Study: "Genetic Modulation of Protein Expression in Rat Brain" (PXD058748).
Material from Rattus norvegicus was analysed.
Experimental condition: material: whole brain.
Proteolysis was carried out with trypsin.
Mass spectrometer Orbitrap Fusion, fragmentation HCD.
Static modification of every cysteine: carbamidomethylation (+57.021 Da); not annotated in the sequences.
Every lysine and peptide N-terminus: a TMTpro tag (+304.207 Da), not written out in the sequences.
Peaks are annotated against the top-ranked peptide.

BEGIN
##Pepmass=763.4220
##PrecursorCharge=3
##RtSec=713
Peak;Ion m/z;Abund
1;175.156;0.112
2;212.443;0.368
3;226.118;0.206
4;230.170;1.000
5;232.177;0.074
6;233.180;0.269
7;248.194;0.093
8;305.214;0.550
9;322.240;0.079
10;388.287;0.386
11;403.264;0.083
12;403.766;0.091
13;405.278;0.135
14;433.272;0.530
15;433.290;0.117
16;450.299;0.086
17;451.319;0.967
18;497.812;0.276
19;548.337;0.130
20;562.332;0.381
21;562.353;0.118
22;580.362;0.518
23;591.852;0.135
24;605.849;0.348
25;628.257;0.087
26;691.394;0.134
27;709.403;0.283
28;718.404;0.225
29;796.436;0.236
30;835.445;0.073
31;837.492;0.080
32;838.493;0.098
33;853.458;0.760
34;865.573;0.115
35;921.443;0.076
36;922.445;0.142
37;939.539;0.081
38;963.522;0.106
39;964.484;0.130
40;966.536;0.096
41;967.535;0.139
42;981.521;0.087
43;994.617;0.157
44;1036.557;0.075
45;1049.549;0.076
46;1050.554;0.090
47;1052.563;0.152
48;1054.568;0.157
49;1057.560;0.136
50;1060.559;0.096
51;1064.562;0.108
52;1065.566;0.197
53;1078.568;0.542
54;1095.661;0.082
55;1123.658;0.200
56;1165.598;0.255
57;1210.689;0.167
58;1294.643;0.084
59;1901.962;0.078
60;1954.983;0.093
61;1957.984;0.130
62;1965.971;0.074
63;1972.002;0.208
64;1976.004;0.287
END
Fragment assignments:
m/z 451.319: y1+
m/z 580.362: y2+
m/z 709.403: y3+
m/z 796.436: y4+
m/z 853.458: y5+
m/z 981.521: y6+
m/z 1078.568: y7+
m/z 1165.598: y8+
m/z 1294.643: y9+
m/z 433.272: b1+
m/z 865.573: b2+
m/z 433.290: b2++
m/z 994.617: b3+
m/z 497.812: b3++
m/z 1123.658: b4+
m/z 562.332: b4++
m/z 1210.689: b5+
m/z 605.849: b5++
m/z 718.404: b7++
m/z 562.353: y2-H2O+
m/z 691.394: y3-H2O+
m/z 835.445: y5-H2O+
m/z 964.484: y6-NH3+
m/z 1060.559: y7-H2O+
m/z 405.278: a1+
m/z 1095.661: a4+
m/z 226.118: internal PQ
m/z 628.257: internal PQGSEE
m/z 305.214: tag ion
Peptide: QKEESPQGSEEK [99%]
Modifications: only the fixed ones
Molecular formula: C79[13C]21H165N19[15N]6O34
Monoisotopic mass: 2287.2477 Da
Error: -1.6 ppm
Backbone bonds with an ion: 11 of 11
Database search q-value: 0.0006
Measured neutral mass: 2287.244 Da
Stretches of unproven order: none